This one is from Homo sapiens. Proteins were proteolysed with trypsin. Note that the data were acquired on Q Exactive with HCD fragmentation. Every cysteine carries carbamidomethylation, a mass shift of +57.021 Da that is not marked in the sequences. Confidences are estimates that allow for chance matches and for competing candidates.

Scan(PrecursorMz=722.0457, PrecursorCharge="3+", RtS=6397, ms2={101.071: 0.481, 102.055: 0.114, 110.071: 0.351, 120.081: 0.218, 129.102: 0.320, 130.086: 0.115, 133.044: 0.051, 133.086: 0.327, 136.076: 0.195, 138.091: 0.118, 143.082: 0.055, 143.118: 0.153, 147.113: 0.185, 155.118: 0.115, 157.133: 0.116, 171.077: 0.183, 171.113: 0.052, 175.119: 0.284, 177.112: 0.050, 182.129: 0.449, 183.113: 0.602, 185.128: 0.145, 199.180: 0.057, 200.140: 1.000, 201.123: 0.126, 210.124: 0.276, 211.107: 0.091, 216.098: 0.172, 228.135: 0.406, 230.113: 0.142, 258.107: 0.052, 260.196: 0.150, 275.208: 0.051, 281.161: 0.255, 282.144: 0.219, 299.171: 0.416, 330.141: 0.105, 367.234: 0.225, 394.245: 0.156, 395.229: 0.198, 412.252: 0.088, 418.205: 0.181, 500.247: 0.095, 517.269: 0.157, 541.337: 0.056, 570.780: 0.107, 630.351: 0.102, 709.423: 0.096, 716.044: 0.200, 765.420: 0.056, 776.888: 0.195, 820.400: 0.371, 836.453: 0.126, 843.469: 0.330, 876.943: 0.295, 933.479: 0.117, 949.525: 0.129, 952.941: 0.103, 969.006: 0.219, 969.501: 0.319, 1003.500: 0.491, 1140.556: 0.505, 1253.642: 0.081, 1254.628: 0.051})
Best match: QVALLSGNQLHCGGVLVNER
Confidence: high, 99%
Mods: only the fixed ones
Mass error: -3.0 ppm
Explained intensity: 71%
Cleavages seen: 13 of 19
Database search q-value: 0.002
Source protein: Kallikrein-7 (KLK7, P49862)
Taxon: Homo sapiens
Peptide ends: one end was not made by the enzyme
Order not shown by the fragments: Q1-V2, G7-Q9, G13-V15, N18-E19
Explained peaks:
m/z 200.140: a2
m/z 183.113: int(LS-H2O)
m/z 1140.556: y10
m/z 1003.500: y9
m/z 101.071: a1
m/z 299.171: b3
m/z 228.135: b2
m/z 820.400: y15++
m/z 110.071: Imm-H
m/z 843.469: y8
m/z 969.501: y18++ isotope
m/z 876.943: y16++
m/z 175.119: y1
m/z 210.124: b2-H2O
m/z 281.161: b3-H2O
m/z 282.144: b3-NH3
m/z 969.006: y18++
m/z 716.044: precursor-H2O+++
m/z 395.229: b4-NH3
m/z 776.888: y14++
m/z 418.205: y3
m/z 517.269: y4
m/z 394.245: b4-H2O
m/z 143.118: int(VA-CO)
m/z 185.128: int(AL)
m/z 201.123: int(LS)
m/z 933.479: y17++
m/z 157.133: int(AL-CO)
m/z 102.055: Imm-E
m/z 570.780: y10++
m/z 630.351: y5
m/z 500.247: y4-NH3
m/z 211.107: b2-NH3
m/z 412.252: b4
m/z 1253.642: y11
m/z 765.420: b8-H2O
m/z 171.113: int(VA)
m/z 133.044: Imm-C(cam)